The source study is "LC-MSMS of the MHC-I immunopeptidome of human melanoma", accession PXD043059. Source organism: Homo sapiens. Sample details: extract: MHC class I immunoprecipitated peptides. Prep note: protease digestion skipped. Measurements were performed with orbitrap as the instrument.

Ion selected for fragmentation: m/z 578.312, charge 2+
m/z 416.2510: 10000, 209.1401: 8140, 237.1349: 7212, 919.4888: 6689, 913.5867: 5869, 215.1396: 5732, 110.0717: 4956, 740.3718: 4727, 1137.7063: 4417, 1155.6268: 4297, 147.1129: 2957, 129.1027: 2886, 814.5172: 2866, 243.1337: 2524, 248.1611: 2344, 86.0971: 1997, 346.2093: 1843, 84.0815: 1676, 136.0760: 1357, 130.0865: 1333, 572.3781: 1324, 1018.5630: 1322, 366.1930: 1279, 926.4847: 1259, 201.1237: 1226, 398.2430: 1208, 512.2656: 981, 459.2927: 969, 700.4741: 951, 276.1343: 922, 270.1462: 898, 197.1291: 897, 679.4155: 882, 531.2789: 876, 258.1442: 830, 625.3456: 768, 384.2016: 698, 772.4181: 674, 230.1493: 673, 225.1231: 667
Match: HVFQIDPATK
Posterior probability: 0.99
Molecular formula: C53H82N14O15
Explained intensity: 63%
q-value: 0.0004
Measured neutral mass: 1154.609 Da
Stretches of unproven order: P7-A8
Annotated peaks:
m/z 416.2510: 10000 [y4], 209.1401: 8140 [a2], 237.1349: 7212 [b2], 919.4888: 6689 [y8], 913.5867: 5869 [none], 215.1396: 5732 [none], 110.0717: 4956 [H immonium], 740.3718: 4727 [b6], 1137.7063: 4417 [none], 1155.6268: 4297 [none], 147.1129: 2957 [y1], 129.1027: 2886 [y1-H2O], 814.5172: 2866 [none], 243.1337: 2524 [none], 248.1611: 2344 [y2], 86.0971: 1997 [L/I immonium], 346.2093: 1843 [none], 84.0815: 1676 [K-NH3 immonium], 136.0760: 1357 [none], 130.0865: 1333 [y1-NH3], 572.3781: 1324 [none], 1018.5630: 1322 [y9], 366.1930: 1279 [b3-H2O], 926.4847: 1259 [none], 201.1237: 1226 [none], 398.2430: 1208 [y4-H2O], 512.2656: 981 [b4], 459.2927: 969 [none], 700.4741: 951 [none], 276.1343: 922 [int. FQ], 270.1462: 898 [int. PAT], 197.1291: 897 [none], 679.4155: 882 [none], 531.2789: 876 [y5], 258.1442: 830 [none], 625.3456: 768 [b5], 384.2016: 698 [b3], 772.4181: 674 [y7], 230.1493: 673 [y2-H2O], 225.1231: 667 [none]
Probable co-eluting peptide: EIVNKLIAQK (2+), giving b2 243.1337, y3 346.2093, y4 459.2927, y5 572.3781, y6 700.4741, y7 814.5172, y8 913.5867